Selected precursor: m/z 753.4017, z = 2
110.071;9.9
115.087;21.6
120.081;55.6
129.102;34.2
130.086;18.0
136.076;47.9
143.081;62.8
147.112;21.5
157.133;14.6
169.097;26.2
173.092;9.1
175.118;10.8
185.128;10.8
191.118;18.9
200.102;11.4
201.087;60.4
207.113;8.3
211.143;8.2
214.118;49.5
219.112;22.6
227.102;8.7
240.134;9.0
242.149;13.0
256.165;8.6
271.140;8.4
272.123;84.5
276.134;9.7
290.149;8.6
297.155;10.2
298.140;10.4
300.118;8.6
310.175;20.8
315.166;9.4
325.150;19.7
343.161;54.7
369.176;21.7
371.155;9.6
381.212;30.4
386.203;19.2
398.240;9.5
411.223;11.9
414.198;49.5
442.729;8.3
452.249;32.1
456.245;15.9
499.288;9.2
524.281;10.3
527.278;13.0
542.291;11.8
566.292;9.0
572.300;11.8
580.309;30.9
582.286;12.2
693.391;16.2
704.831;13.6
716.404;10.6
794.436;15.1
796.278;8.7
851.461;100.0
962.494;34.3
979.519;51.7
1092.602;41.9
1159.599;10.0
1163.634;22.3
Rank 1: AAAEALQGTIQAAYK (almost certain)
Theoretical neutral mass: 1504.7886 Da
Share of listed intensity explained: 72%
Bond coverage: 13 of 14
Source protein: Enhancer of mRNA-decapping protein 4 (edc4, A0A8C4GJ52)
Residues: 1094-1108
Taxon: Dicentrarchus labrax
Order not fixed by the main ion series: none
What each peak is:
- 851.461: y8
- 272.123: int. AAE
- 143.081: b2
- 201.087: int. AE
- 343.161: b4
- 979.519: y9
- 414.198: b5
- 214.118: b3
- 136.076: imm. Y
- 1092.602: y10
- 962.494: y9-NH3
- 129.102: y1-H2O
- 452.249: y4
- 580.309: y5
- 381.212: y3
- 1163.634: y11
- 115.087: a2
- 147.112: y1
- 310.175: y2
- 325.150: b4-H2O
- 386.203: a5
- 130.086: y1-NH3
- 693.391: y6
- 794.436: y7
- 157.133: int. AL-CO
- 527.278: b6
- 242.149: int. LQ
- 200.102: int. QA
- 185.128: int. AL
- 315.166: a4
- 499.288: a6
- 173.092: int. AE-CO
- 271.140: int. QAA

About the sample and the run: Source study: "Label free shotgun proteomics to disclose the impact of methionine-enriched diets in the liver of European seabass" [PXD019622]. organism=Dicentrarchus labrax. European seabass juveniles were fed plant-based diets with four dietary methionine levels (0.77%, 1%, 1.36% and 1.66% w/w; 1% is the reference diet) for 85 days in triplicate tanks. Liver proteomes of three fish per tank (nine per diet) were compared by label-free shotgun proteomics to assess the hepatic response to methionine supplementation. Sample conditions: material: liver; time: 85 days of feeding. The sample was digested using trypsin. The spectra were recorded on Q Exactive.